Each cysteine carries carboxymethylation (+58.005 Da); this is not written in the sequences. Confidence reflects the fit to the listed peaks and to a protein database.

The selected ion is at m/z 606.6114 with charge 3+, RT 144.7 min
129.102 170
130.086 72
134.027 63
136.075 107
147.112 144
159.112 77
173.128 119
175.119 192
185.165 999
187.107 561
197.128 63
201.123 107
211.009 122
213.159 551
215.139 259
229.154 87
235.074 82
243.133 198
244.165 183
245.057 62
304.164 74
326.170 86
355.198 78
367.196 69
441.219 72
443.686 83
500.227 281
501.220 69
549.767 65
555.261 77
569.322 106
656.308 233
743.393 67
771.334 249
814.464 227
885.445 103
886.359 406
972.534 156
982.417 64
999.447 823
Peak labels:
- y1-H2O, 129.102
- y1-NH3, 130.086
- y1, 147.112
- y3 2+, 187.107
- y2, 244.165
- y3-H2O, 355.198
- y7, 743.393
Peptide candidates:
1) ESPCRDSLESSPVEPK [highly likely]
Mods: only the fixed ones; Monoisotopic mass: 1816.8149 Da; Share of listed intensity explained: 17%; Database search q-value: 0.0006

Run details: Species listed for the study: Callithrix jacchus and Mus musculus. Sample details: health: normal; time: adult; extract: postsynaptic density fraction. Protein digestion was performed with trypsin. Instrument = Q Exactive HF-X; fragmentation = HCD.